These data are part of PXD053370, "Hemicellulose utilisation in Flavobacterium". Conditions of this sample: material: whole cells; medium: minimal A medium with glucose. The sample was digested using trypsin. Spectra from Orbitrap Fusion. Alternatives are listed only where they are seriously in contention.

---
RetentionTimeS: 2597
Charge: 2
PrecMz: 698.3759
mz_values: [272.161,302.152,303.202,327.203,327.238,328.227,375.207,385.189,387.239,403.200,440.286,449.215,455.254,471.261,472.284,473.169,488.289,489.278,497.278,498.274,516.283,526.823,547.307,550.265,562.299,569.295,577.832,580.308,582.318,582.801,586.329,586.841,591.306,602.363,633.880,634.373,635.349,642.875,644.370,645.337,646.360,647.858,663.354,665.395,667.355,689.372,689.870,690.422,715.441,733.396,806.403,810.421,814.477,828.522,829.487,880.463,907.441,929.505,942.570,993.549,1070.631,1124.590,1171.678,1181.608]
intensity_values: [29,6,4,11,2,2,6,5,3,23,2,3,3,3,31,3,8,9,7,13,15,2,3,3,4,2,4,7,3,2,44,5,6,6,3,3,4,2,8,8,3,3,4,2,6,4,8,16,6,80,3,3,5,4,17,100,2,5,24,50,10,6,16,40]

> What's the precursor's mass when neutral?
Neutral mass = 2 × (m/z − 1.00728) = 1394.737 Da.

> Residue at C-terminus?
Arginine (R)

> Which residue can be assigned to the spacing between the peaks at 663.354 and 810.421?
The two peaks differ by 147.067; this matches phenylalanine (F), residue mass 147.068.

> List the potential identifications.
TLGMLFFNPSLR [firm]

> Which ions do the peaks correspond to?
272.16	b3
302.15	int(LGM)
375.21	a4
385.19	b4-H2O
403.20	b4
472.28	y4
488.29	a5
497.28	y8++
498.27	b5-H2O
516.28	b5
582.80	y10-NH3++
586.33	y5
591.31	y10++
645.34	b6-H2O
647.86	y11++
663.35	b6
689.37	precursor-H2O++
733.40	y6
810.42	b7
880.46	y7
907.44	b8-NH3
993.55	y8
1124.59	y9
1181.61	y10

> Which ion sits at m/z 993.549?
The annotation at m/z 993.549 is y8, which stands for the last 8 residues (LFFNPSLR), charge 1+.

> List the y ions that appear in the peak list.
y4, y5, y6, y7, y8, y9, y10 and y11.

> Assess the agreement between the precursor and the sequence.
Compared with the calculated m/z (698.3763), the error amounts to -0.6 ppm.

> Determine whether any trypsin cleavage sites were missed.
No.